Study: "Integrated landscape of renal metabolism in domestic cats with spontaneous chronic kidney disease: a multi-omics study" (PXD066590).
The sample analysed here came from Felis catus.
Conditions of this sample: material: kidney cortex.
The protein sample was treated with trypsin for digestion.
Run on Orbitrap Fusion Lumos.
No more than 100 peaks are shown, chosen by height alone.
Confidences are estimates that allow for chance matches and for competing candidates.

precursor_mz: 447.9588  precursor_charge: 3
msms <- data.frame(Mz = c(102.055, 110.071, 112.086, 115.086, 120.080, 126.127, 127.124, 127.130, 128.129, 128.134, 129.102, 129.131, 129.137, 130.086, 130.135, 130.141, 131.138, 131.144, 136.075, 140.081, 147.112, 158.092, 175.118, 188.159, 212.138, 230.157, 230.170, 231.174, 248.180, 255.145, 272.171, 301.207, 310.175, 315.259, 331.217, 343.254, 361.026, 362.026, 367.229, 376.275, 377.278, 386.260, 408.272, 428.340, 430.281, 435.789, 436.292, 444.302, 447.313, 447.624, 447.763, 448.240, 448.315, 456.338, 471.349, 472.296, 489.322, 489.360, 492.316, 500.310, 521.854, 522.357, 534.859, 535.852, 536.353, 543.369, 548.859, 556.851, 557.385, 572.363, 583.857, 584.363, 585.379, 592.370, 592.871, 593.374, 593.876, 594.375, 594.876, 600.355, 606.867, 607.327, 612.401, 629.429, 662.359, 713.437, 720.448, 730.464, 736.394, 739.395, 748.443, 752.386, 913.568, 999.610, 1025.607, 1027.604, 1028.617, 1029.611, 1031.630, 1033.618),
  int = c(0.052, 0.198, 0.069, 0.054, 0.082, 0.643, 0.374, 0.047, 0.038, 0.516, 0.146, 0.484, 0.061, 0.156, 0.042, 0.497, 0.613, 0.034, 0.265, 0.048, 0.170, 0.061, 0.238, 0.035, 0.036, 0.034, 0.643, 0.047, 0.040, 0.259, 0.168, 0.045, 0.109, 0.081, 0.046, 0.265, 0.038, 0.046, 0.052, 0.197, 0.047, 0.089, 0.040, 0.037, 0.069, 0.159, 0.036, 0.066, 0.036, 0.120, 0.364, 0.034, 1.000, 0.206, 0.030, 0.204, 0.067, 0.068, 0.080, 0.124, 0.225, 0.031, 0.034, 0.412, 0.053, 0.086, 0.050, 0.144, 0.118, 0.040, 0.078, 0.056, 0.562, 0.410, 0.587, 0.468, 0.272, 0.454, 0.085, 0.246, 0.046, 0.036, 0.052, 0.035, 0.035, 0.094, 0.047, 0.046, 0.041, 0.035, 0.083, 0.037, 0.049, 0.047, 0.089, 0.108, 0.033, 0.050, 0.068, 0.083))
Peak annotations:
102.055,immonium E
112.086,immonium R-NH3
126.127,reporter ion
127.124,reporter ion
127.130,reporter ion
128.129,reporter ion
128.134,reporter ion
129.131,reporter ion
129.137,reporter ion
130.135,reporter ion
130.141,reporter ion
131.138,reporter ion
131.144,reporter ion
158.092,y1-NH3
175.118,y1
230.170,whole tag
231.174,whole tag iso1
255.145,y2-NH3
272.171,y2
315.259,a1
343.254,b1
435.789,y5^2+
436.292,y5^2+ iso1
444.302,a2
472.296,b2
500.310,y6^2+
535.852,b5^2+
536.353,b5^2+ iso1
572.363,a3
600.355,b3
612.401,y3-NH3
629.429,y3
713.437,b4
999.610,y6
Putative peptide: [+229.1629]-LEQLK[+229.1629]PR - almost certain, 99%
Mods: a TMT 6/10/11-plex tag on the N-terminus and a TMT 6/10/11-plex tag on K5
Calculated monoisotopic mass: 1340.8546 Da
Error: +0.0 ppm
Intensity explained: 44%
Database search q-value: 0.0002
Order not shown by the fragments: none